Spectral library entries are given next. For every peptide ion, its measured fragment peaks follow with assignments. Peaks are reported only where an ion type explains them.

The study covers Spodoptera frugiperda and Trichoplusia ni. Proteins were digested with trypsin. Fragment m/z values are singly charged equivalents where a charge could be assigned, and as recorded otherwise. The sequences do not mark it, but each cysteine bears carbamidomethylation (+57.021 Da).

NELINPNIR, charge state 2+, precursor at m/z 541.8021
175.12 48 y1
216.10 74 a2
226.08 38 b2-H2O
227.07 19 b2-NH3
244.09 100 b2
357.18 54 b3
482.27 23 y4-NH3
499.30 67 y4
613.34 85 y5
664.33 21 b6-NH3
726.43 86 y6
839.51 61 y7
Estimated probability: 0.99

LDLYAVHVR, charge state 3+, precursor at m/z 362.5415
110.07 13 Imm-H
136.08 100 Imm-Y
158.09 8 y1-NH3
175.12 35 y1
201.12 87 a2
206.13 13 y3^2+
207.11 12 YA-CO internal
209.14 5 VH-CO internal
229.12 23 b2
235.11 10 YA internal
237.13 12 VH internal
249.16 16 LY-CO internal
274.19 14 y2
277.15 7 LY internal
308.17 11 AVH internal
392.18 6 DLY internal
394.22 12 y3-NH3
411.25 38 y3
510.31 48 y4
564.33 7 y5-NH3
581.35 91 y5
744.41 69 y6
Estimated probability: 0.99

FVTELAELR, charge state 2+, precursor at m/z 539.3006
120.08 100 Imm-F
175.12 9 y1
219.15 30 a2
247.14 6 b2
288.20 11 y2
488.28 7 y4
601.37 12 y5
831.46 33 y7
Estimated probability: 0.99